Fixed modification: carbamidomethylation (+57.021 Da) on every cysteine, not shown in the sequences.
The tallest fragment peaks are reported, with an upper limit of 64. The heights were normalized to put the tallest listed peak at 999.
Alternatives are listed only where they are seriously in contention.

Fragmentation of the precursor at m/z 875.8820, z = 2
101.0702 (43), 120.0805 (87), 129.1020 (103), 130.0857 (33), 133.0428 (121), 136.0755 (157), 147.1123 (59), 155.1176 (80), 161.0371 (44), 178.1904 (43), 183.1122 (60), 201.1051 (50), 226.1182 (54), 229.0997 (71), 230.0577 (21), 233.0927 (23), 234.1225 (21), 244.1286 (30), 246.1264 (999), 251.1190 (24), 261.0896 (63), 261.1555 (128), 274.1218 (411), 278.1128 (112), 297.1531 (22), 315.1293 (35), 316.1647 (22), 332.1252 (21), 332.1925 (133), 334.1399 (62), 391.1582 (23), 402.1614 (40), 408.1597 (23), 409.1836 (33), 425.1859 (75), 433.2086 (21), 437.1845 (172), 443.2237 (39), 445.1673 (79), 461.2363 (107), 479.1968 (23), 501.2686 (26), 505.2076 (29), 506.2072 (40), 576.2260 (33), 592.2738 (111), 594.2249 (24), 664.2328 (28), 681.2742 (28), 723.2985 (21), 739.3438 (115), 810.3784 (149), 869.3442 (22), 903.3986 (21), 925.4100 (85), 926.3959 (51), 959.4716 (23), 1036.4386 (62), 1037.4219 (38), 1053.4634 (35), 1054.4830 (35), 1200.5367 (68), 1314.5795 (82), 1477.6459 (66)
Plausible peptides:
1. CLYNFQDAFMEANK, high
Mods: only the fixed ones
Molecular formula: C77H111N19O24S2
Calculated monoisotopic mass: 1749.7491 Da
Precursor error: +0.2 ppm
Bond coverage: 12 of 13
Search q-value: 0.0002
Stretches of unproven order: C1-L2
Interpreted peaks: 101.0702 [imm(Q)], 120.0805 [imm(F)], 129.1020 [y1-H2O], 130.0857 [y1-NH3], 133.0428 [a1], 136.0755 [imm(Y)], 147.1123 [y1], 244.1286 [y2-NH3], 246.1264 [a2], 261.0896 [int(ME)], 261.1555 [y2], 274.1218 [b2], 278.1128 [int(YN)], 315.1293 [int(QDA)], 332.1252 [int(MEA)], 332.1925 [y3], 334.1399 [int(DAF)], 391.1582 [int(FQD)], 408.1597 [int(FME)], 409.1836 [a3], 437.1845 [b3], 443.2237 [y4-H2O], 461.2363 [y4], 479.1968 [int(AFME)], 505.2076 [int(NFQD)], 592.2738 [y5], 681.2742 [b5-NH3], 739.3438 [y6], 810.3784 [y7], 925.4100 [y8], 1036.4386 [y9-NH3], 1053.4634 [y9], 1200.5367 [y10], 1314.5795 [y11], 1477.6459 [y12]

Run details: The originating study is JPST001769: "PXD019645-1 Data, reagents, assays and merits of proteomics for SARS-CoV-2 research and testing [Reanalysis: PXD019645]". The protease used was trypsin. MS/MS acquired on Orbitrap Fusion Lumos.